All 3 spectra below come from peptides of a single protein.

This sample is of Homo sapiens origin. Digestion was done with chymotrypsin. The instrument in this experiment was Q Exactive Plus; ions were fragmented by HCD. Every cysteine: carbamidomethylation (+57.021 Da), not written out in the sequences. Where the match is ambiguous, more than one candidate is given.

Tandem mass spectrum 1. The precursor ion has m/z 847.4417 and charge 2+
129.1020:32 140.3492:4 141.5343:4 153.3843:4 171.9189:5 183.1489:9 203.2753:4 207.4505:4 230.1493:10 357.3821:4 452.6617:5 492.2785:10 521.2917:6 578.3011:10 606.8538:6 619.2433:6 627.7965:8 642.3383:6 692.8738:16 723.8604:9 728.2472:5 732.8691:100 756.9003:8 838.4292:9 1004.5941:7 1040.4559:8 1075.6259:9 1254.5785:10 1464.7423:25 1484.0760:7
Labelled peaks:
230.1493 b2
606.8538 b11(2+)
619.2433 y5
627.7965 y11(2+)
692.8738 b13(2+)
723.8604 y13-H2O(2+)
732.8691 y13(2+)
756.9003 b14(2+)
838.4292 precursor-H2O(2+)
1004.5941 b9
1040.4559 y9
1075.6259 b10
1254.5785 y11
1464.7423 y13
Leading candidate: TKPITIGRHAHGDQY (0.99)

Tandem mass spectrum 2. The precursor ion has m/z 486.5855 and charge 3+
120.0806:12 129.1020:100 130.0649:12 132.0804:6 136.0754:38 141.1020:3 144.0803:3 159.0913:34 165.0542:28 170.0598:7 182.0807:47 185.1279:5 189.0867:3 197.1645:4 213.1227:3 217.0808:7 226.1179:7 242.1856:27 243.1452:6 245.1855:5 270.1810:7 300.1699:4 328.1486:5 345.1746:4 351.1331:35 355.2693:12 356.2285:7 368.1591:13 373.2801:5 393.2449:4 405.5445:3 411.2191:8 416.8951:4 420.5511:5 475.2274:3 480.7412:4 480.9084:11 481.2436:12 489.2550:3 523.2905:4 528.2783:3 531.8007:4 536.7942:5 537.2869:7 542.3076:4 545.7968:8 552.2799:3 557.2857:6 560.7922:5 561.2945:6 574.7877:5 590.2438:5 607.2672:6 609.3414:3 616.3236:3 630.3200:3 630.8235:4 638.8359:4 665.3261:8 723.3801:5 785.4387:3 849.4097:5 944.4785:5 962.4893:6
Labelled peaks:
120.0806 F immonium
136.0754 Y immonium
159.0913 W immonium
182.0807 y1
189.0867 internal TD-CO
213.1227 b2-NH3
217.0808 internal TD
242.1856 internal KI
243.1452 internal KN
300.1699 internal IW
328.1486 b3-NH3
345.1746 b3
356.2285 internal NKI
368.1591 y2
480.7412 b8-NH3(2+)
480.9084 precursor-NH3(3+)
481.2436 y3
489.2550 b8(2+)
536.7942 b9-H2O(2+)
537.2869 b9-NH3(2+)
542.3076 internal NKIW
545.7968 b9(2+)
557.2857 y8(2+)
590.2438 b5-NH3
607.2672 b5
609.3414 y4
630.3200 b10-NH3(2+)
630.8235 b10-NH3(2+) 13C
638.8359 b10(2+)
665.3261 y10(2+)
723.3801 y5
849.4097 b7
Leading candidate: KTDFDKNKIWY (0.99)

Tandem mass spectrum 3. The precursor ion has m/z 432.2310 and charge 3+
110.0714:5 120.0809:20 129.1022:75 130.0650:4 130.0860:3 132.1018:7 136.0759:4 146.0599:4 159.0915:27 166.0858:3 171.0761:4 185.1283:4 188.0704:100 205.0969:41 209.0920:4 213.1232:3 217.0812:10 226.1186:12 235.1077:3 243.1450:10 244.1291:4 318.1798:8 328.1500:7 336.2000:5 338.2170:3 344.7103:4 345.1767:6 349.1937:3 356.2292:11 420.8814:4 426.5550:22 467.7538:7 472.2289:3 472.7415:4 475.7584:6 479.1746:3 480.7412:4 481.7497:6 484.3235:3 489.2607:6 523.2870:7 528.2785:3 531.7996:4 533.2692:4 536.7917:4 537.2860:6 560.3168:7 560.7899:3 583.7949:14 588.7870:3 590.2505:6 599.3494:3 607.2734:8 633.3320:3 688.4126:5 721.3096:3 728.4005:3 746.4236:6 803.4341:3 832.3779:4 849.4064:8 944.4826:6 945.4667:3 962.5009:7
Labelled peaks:
120.0809 F immonium
159.0915 W immonium
205.0969 y1
213.1232 b2-NH3
318.1798 y2
328.1500 b3-NH3
336.2000 y5-NH3(2+)
344.7103 y5(2+)
345.1767 b3
356.2292 internal NKI
426.5550 precursor-NH3(3+)
475.7584 y7(2+)
479.1746 internal TDFD
480.7412 b8-NH3(2+)
484.3235 internal KNKI
489.2607 b8(2+)
533.2692 y8(2+)
536.7917 b9-H2O(2+)
537.2860 b9-NH3(2+)
560.3168 y4
583.7949 y9(2+)
590.2505 b5-NH3
607.2734 b5
688.4126 y5
803.4341 y6
832.3779 b7-NH3
849.4064 b7
Leading candidate: KTDFDKNKIW (0.99)

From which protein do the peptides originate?
Isocitrate dehydrogenase [NADP], mitochondrial (IDH2, P48735).

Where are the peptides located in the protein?
TKPITIGRHAHGDQY (165-179), KTDFDKNKIW (275-284), KTDFDKNKIWY (275-285).

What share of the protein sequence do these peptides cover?
6% (26 of 452 residues).